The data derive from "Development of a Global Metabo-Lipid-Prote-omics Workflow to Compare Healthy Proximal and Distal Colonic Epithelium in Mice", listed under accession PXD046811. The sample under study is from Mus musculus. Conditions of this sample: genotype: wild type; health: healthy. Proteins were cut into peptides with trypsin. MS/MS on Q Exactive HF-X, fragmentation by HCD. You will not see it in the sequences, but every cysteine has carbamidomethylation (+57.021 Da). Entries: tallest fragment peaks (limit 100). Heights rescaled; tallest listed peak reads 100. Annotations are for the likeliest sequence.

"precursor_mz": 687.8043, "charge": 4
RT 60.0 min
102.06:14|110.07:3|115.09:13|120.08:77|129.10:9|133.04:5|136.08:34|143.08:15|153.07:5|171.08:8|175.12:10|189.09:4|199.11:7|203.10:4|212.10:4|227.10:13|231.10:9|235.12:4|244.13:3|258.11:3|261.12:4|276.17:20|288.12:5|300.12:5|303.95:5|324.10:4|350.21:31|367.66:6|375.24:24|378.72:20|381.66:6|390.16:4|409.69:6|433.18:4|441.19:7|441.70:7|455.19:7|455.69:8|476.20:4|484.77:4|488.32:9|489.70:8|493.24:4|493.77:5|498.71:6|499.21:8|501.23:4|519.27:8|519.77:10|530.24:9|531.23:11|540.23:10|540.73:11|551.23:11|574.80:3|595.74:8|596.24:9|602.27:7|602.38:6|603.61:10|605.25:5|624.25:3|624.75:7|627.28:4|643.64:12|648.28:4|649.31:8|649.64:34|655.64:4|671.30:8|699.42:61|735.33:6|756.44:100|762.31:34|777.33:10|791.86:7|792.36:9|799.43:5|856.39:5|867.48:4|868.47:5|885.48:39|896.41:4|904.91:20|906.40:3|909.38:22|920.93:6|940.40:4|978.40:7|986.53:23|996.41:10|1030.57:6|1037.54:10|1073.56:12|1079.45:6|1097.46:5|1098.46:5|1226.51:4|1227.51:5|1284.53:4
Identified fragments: 433.18 -> y3 +HNY, 530.24 -> y4 +P, 627.28 -> y10²⁺, 735.33 -> y12²⁺ +SE, 791.86 -> y13²⁺ +L, 856.39 -> y14²⁺ +E, 904.91 -> y15²⁺ +P, 603.61 -> y15³⁺, 324.10 -> b2 +YC, 551.23 -> b4 +LN, 648.28 -> b5 +P, 777.33 -> b6 +E, 940.40 -> b7 +Y, 896.41 -> y15-NH3²⁺, 102.06 -> Imm-E, 110.07 -> Imm-H, 133.04 -> Imm-C(cam), 136.08 -> Imm-Y, 792.36 -> y13²⁺ isotope
Suggested sequence: YCLNPEYPELSEPTHNHHPHNY
Assignment confidence: 90%
Mods: only the fixed ones
Elemental formula: C122H166N34O38S
Calculated mass: 2747.1823 Da
Mass error: +2.1 ppm
Bonds covered: 11 of 21
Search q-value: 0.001
Source protein: Calponin-1 (Cnn1, Q08091)
Protein positions: 272-293
Protein's organism: Mus musculus
Precursor neutral mass: 2747.188 Da
Specificity: one end was not made by the enzyme
Residues whose order the peaks leave open: Y1-C2, L3-N4, S11-E12, P13-H18, H20-Y22